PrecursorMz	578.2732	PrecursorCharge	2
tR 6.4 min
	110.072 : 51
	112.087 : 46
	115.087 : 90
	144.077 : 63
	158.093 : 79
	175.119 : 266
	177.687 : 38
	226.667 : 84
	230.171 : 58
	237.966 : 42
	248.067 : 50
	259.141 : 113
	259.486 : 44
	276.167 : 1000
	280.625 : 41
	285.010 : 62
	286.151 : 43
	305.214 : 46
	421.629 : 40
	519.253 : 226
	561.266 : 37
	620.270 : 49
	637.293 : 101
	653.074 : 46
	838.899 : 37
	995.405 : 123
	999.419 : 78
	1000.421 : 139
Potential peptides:
1) [TMTpro]-CNDQDTR (0.90)
PTMs: a TMTpro tag on the N-terminus
Theoretical neutral mass: 1154.5311 Da
Error: +0.7 ppm
Share of listed intensity explained: 62%
From protein: Fibronectin (FN1, P02751)
Ions assigned: immonium R-NH3 (112.09); y1-NH3 (158.09); y1 (175.12); y2-NH3 (259.14); y2 (276.17); cleaved tag (305.21); y4 (519.25); b3-NH3 (620.27); b3 (637.29)

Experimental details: Species sampled: Homo sapiens. Sample conditions: strain: LNCaP; material: nuclear lysate. The digesting enzyme was trypsin. Peptides were fragmented with HCD and the spectra were recorded on Orbitrap Exploris 480.